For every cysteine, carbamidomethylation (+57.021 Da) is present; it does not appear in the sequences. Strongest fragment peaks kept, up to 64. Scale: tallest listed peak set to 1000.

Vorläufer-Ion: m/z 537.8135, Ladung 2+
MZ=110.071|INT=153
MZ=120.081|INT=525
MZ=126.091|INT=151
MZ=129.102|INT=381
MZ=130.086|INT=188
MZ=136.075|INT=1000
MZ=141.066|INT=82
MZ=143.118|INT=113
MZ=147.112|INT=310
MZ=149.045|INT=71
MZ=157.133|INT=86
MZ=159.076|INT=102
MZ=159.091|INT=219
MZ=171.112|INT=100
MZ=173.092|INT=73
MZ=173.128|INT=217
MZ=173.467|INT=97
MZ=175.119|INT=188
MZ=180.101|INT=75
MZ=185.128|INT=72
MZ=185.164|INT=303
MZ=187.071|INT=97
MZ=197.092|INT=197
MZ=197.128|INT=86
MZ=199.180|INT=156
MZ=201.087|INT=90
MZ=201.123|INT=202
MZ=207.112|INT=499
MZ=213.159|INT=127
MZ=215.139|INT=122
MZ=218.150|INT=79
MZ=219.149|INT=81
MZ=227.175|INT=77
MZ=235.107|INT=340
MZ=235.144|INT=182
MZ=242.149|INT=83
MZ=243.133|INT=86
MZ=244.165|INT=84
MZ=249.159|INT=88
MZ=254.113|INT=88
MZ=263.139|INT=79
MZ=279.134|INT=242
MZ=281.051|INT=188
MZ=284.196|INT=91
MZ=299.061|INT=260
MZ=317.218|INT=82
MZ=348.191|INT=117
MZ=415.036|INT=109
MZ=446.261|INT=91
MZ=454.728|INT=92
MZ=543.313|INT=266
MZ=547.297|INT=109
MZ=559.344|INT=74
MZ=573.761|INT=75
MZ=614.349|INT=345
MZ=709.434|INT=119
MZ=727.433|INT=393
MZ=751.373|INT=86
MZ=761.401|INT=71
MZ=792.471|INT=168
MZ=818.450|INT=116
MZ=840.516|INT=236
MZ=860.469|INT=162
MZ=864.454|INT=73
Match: AYIIAPEGLK (50%); else AYILAPEGLK (50%)
Neutral mass: 1073.612 Da
Fragment annotation, taking the likeliest candidate: 147.11 [y(1)], 317.22 [y(3)], 446.26 [y(4)], 543.31 [y(5)], 614.35 [y(6)], 727.43 [y(7)], 840.52 [y(8)], 235.11 [b(2)], 348.19 [b(3)], 129.10 [y(1)-H2O], 130.09 [y(1)-NH3], 207.11 [a(2)], 136.08 [immonium Y]

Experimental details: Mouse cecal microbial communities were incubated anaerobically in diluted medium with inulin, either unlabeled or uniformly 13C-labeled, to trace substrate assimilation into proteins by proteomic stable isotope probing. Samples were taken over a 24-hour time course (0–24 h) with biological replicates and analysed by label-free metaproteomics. Proteins were cut into peptides with trypsin. Data were collected with HCD fragmentation on Orbitrap Fusion.